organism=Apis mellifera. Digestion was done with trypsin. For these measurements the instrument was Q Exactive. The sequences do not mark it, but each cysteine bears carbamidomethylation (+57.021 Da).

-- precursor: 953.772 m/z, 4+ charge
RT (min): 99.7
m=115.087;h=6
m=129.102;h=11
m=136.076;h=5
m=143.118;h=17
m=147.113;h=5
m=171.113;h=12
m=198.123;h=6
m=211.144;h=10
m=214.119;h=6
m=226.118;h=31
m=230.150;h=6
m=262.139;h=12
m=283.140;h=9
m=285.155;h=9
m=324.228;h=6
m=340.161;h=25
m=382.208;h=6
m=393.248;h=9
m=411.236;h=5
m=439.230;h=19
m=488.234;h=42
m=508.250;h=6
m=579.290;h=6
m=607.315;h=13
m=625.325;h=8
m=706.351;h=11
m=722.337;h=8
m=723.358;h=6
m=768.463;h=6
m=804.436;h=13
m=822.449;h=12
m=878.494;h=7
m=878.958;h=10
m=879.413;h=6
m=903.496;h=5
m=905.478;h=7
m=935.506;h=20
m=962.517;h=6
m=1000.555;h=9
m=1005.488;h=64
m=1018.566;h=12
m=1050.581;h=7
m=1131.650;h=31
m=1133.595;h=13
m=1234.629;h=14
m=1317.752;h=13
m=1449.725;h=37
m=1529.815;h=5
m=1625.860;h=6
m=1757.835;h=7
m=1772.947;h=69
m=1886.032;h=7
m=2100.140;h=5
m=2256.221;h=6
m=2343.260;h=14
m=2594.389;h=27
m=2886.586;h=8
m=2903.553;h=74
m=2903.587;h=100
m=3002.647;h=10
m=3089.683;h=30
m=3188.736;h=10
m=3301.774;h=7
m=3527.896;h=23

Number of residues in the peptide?
Peptide length = 37 residues.

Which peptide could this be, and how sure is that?
GLNPQNVSVPVIGGHSGVTIIPLISQTKPSVSFPEDK (0.99)

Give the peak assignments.
129.102 -> y1-H2O, 143.118 -> a2, 147.113 -> y1, 171.113 -> b2, 198.123 -> internal PQ-CO, 211.144 -> internal IP, 214.119 -> internal NV, 226.118 -> internal PQ, 230.150 -> internal TK, 262.139 -> y2, 285.155 -> b3, 324.228 -> internal IIP, 340.161 -> internal NPQ, 382.208 -> b4, 439.230 -> internal PQNV, 488.234 -> y4, 625.325 -> internal PQNVSV, 706.351 -> b7-NH3, 722.337 -> y6, 1005.488 -> y9, 1050.581 -> y19²⁺, 1133.595 -> y10, 1234.629 -> y11, 1449.725 -> y13, 1772.947 -> y16, 1886.032 -> y17, 2100.140 -> y19, 2256.221 -> y21, 2343.260 -> y22, 2594.389 -> y25, 2886.586 -> b29-H2O, 2903.587 -> y28, 3002.647 -> y29, 3089.683 -> y30, 3188.736 -> y31, 3527.896 -> y34

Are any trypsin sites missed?
Zero.

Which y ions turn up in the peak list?
y1, y2, y4, y6, y9, y10, y11, y13, y16, y17, y19, y21, y22, y25, y28, y29, y30, y31 and y34.

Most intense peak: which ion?
Ion y28 is the peak at m/z 2903.587: the last 28 residues (PVIGGHSGVTIIPLISQTKPSVSFPEDK), charge 1+.